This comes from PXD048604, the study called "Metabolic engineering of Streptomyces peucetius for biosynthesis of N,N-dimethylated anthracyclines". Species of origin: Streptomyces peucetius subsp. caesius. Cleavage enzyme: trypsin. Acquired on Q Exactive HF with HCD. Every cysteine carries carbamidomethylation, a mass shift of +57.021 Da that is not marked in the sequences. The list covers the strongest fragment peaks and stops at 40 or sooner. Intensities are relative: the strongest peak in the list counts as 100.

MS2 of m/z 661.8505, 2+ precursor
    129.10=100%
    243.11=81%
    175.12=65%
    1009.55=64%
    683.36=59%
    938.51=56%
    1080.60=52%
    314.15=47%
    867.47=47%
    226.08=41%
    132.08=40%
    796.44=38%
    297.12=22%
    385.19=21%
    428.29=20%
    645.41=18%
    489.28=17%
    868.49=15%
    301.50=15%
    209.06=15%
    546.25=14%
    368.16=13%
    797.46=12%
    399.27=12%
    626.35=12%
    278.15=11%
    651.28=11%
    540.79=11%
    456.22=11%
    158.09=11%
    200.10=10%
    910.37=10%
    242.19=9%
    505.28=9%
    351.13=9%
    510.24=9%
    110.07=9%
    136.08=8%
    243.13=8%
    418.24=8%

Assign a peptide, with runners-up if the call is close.
NQAAAALGHATAAR, probability 0.99

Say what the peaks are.
243.11: b2, 175.12: y1, 1009.55: y11, 683.36: y7, 938.51: y10, 1080.60: y12, 314.15: b3, 867.47: y9, 226.08: b2-NH3, 796.44: y8, 297.12: b3-NH3, 385.19: b4, 489.28: y5, 368.16: b4-NH3, 626.35: y6, 540.79: y12²⁺, 456.22: b5, 158.09: y1-NH3, 200.10: QA internal, 505.28: y11²⁺, 510.24: b6-NH3, 110.07: Imm-H, 418.24: y4

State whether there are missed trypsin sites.
Missed sites: 0.

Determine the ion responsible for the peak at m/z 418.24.
m/z 418.24 is y4: the last 4 residues (TAAR), charge 1+.